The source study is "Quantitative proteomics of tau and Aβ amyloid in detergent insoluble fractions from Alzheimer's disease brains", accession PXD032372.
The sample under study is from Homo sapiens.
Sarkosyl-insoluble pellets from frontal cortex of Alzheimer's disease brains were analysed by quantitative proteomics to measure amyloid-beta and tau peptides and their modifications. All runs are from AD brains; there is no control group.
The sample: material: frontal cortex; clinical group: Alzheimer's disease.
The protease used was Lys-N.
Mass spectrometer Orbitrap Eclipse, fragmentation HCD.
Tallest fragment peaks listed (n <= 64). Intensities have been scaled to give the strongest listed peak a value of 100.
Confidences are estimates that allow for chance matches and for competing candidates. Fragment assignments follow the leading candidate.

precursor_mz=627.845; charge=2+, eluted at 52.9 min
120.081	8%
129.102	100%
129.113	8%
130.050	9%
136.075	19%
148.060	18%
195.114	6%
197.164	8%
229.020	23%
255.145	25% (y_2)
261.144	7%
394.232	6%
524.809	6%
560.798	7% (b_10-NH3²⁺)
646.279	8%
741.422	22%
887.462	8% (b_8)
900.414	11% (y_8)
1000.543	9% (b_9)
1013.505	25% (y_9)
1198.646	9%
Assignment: KILSC[Carbamidomethyl]GEVIHV
How sure: 90%
Lower-ranked matches: none in contention
Modifications: carbamidomethylation on C5 | Cleavages seen: 4 of 10 | From protein: Inorganic pyrophosphatase 2, mitochondrial (PPA2, Q9H2U2) | Residues: 176-186 | Measured neutral mass: 1253.675 Da | Stretches of unproven order: K1-I2, S4-V8, H10-V11